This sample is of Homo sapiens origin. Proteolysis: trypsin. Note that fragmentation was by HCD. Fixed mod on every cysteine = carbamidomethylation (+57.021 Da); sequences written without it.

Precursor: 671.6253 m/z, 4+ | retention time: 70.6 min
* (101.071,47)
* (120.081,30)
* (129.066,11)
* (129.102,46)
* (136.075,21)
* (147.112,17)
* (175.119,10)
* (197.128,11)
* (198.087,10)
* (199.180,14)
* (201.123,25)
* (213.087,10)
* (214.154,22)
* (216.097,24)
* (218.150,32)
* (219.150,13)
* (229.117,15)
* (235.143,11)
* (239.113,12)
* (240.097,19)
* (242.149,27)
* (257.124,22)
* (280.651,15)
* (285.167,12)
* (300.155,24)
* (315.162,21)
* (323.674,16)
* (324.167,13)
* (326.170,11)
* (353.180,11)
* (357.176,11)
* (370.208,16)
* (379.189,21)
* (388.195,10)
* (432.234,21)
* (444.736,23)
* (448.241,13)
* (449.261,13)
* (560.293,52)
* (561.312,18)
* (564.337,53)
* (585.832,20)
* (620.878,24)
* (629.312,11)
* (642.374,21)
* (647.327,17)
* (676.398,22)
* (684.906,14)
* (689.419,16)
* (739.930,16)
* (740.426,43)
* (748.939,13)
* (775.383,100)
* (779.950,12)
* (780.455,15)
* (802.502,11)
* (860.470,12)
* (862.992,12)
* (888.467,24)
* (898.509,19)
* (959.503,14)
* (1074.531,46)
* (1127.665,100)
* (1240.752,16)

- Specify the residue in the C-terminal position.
  K = lysine.

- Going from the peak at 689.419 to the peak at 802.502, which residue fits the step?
  They sit 113.083 apart, and that matches leucine or isoleucine (L/I) (residue mass 113.084).

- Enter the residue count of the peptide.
  The peptide has 23 residues.

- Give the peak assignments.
  Imm-Q at 101.07, Imm-F at 120.08, y1-H2O at 129.10, y1 at 147.11, QS-H2O internal at 198.09, y2-NH3 at 201.12, PD internal at 213.09, QL-CO internal at 214.15, QS internal at 216.10, y2 at 218.15, DL internal at 229.12, QL internal at 242.15, QQ internal at 257.12, b4++ at 280.65, b2 at 285.17, LAD internal at 300.16, b5-H2O++ at 315.16, b5++ at 324.17, LPD internal at 326.17, DLQ internal at 357.18, LQQ internal at 370.21, b6-H2O++ at 379.19, b6++ at 388.20, b3 at 432.23, b7++ at 444.74, y4 at 448.24, b4 at 560.29, y10++ at 564.34, y11++ at 620.88, b5-H2O at 629.31, b5 at 647.33, y12-NH3++ at 676.40, y12++ at 684.91, y6 at 689.42, y13-H2O++ at 739.93, y13-NH3++ at 740.43, y13++ at 748.94, b6 at 775.38, y7 at 802.50, a7 at 860.47, y15++ at 862.99, b7 at 888.47, y16++ at 898.51, b8 at 959.50, b9 at 1074.53, y10 at 1127.67, y11 at 1240.75

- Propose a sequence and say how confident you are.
  1. RQFQSQLADLQQLPDILKITEAK, 99%

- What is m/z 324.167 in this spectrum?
  At m/z 324.167: b5++, corresponding to the first 5 residues (RQFQS), charge 2+.

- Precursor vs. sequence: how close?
  Calculation gives m/z 671.6249, hence an error of +0.6 ppm.